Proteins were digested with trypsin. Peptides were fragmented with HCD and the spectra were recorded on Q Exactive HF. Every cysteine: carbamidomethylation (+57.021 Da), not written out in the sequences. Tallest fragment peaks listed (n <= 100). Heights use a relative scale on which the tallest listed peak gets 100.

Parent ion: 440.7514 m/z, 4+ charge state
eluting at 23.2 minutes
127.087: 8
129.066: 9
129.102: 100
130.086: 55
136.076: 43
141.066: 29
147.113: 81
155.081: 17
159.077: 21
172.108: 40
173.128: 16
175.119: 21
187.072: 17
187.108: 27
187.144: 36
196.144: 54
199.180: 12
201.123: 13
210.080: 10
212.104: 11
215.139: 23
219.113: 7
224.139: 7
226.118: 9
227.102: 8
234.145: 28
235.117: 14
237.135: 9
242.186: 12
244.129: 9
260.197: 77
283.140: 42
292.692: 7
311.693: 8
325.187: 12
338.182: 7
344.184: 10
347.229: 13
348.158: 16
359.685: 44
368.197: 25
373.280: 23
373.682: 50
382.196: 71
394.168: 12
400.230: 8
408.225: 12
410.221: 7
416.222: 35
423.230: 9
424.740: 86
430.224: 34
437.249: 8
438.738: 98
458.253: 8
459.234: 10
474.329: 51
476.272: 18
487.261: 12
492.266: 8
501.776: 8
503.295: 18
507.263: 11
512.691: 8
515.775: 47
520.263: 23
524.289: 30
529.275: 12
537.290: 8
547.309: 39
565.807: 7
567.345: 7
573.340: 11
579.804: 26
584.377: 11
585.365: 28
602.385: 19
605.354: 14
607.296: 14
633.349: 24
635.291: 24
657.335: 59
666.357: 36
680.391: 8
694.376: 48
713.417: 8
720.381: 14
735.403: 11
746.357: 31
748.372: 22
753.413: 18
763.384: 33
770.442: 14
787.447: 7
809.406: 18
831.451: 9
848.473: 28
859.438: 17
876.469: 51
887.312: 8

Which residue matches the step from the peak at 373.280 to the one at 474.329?
The gap amounts to 101.049; the matching residue is threonine (T) at residue mass 101.048.

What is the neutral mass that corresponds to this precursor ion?
The expression (m/z − 1.00728) × 4 evaluates to 1758.976 Da.

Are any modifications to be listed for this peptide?
No modifications to list.

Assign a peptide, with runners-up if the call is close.
KDERPHLPGQQTILK - 99%

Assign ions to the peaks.
129.102 [y1-H2O+], 130.086 [y1-NH3+], 147.113 [y1+], 187.144 [y3++], 226.118 [b2-H2O+], 227.102 [b2-NH3+], 242.186 [y2-H2O+], 244.129 [b2+], 260.197 [y2+], 283.140 [internal PGQ], 292.692 [y5-H2O++], 344.184 [b9+++], 373.280 [y3+], 373.682 [b6-NH3++], 382.196 [b6++], 430.224 [b7-NH3++], 438.738 [b7++], 474.329 [y4+], 487.261 [b8++], 507.263 [b9-NH3++], 515.775 [b9++], 520.263 [internal ERPH], 529.275 [b4+], 579.804 [b10++], 584.377 [y5-H2O+], 585.365 [y5-NH3+], 602.385 [y5+], 713.417 [y6-NH3+], 746.357 [b6-NH3+], 763.384 [b6+], 770.442 [y7-NH3+], 848.473 [a7+], 859.438 [b7-NH3+], 876.469 [b7+]

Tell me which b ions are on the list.
b2, b4, b6, b7, b8, b9 and b10.